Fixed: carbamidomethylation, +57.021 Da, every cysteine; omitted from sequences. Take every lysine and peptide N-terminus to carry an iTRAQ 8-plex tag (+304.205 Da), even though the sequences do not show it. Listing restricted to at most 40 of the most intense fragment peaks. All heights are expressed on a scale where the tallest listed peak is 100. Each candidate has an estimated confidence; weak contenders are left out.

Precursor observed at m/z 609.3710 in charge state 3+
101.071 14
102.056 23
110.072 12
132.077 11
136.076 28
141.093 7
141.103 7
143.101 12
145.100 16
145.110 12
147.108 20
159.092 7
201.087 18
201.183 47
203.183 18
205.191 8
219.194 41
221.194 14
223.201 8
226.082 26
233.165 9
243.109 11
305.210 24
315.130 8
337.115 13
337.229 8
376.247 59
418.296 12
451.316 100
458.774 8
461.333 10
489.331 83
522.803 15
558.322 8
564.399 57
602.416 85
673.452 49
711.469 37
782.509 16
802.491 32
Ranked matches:
1. ALLAENQAFLK, probability 0.99
Modifications: only the fixed ones; Calculated mass: 1825.0923 Da; Share of listed intensity explained: 63%
Annotation: 451.316 = y1, 602.416 = b3, 489.331 = b2, 376.247 = b1, 564.399 = y2, 673.452 = b4, 711.469 = y3, 802.491 = b5, 305.210 = cleaved tag, 102.056 = immonium E, 201.087 = internal AE, 782.509 = y4, 101.071 = immonium Q, 243.109 = internal NQ, 461.333 = a2, 315.130 = internal AEN

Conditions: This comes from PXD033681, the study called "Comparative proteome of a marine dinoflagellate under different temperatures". Species sampled: Prorocentrum donghaiense. Conditions of this sample: material: cells; medium: K medium in filtered seawater (30 psu); itraq mix: 19, 22, 25 and 28 °C, two biological replicates each. The protein sample was treated with trypsin for digestion. Fragment spectra were generated by HCD and measured on Q Exactive.